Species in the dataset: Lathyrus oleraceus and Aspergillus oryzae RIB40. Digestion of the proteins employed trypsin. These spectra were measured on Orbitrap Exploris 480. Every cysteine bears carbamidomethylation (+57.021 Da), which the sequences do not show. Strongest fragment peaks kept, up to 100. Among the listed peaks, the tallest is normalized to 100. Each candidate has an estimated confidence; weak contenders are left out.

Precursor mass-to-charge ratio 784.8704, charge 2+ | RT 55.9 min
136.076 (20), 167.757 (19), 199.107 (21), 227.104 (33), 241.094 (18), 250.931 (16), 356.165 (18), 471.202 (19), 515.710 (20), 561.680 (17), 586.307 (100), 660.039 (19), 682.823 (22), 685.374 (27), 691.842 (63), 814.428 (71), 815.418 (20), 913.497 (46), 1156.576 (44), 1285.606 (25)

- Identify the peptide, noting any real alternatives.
    ADPENEVEVPWAGR 99%

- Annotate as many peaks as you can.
  int. PE-CO 199.107 | int. PE 227.104 | y5 586.307 | y12-H2O^2+ 682.823 | y6 685.374 | y12^2+ 691.842 | y7 814.428 | y8 913.497 | y10 1156.576 | y11 1285.606

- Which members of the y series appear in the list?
  y5, y6, y7, y8, y10, y11 and y12.

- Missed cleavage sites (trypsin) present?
  Count: 0.